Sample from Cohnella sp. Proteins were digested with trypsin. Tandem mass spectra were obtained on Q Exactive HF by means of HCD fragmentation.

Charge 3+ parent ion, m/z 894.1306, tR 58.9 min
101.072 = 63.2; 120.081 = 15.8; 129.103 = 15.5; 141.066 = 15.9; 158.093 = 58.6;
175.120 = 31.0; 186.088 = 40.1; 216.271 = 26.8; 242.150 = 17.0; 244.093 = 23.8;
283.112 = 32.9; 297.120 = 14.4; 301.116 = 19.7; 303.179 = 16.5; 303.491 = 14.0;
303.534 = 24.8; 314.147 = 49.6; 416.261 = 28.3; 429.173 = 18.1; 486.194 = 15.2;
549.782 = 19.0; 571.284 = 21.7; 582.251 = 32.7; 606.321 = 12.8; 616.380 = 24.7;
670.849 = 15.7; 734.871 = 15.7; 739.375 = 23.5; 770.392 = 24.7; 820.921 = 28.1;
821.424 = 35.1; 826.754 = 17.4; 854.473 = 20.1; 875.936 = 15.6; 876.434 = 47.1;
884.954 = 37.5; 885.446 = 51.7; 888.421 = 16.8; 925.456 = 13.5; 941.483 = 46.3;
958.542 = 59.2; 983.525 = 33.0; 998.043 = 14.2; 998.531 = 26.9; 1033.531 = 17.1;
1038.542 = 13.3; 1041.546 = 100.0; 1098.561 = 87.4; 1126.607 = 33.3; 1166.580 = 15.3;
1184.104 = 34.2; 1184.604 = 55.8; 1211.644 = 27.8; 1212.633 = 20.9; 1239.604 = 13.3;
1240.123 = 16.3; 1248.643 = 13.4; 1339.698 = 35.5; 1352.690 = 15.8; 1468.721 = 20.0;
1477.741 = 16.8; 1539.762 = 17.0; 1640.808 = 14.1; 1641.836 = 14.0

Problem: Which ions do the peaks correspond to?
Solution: y1+ (175.120), y2+ (303.179), y3+ (416.261), y5+ (616.380), y7+ (854.473), y8+ (983.525), y9+ (1098.561), y9++ (549.782), y10+ (1211.644), y10++ (606.321), y12+ (1339.698), y13+ (1468.721), y13++ (734.871), y14+ (1539.762), y14++ (770.392), y15+ (1640.808), y15++ (820.921), y16++ (884.954), y17++ (941.483), y18++ (998.043), y19++ (1041.546), y21++ (1126.607), y22++ (1184.104), b2+ (186.088), b3+ (314.147), b4+ (429.173), b5+ (486.194), b12+ (1212.633), y16-H2O++ (875.936), y16-NH3++ (876.434), y23-NH3++ (1239.604), b3-NH3+ (297.120), b6-NH3+ (582.251), a2+ (158.093), int(IQ) (242.150), int(QD) (244.093), int(QDG) (301.116), immonium Q (101.072), y15++ isotope (821.424), y22++ isotope (1184.604)

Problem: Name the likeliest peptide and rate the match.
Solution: {"NAQDGISLIQTAEGALN[Deamidated]ETHSILQR": "99%"}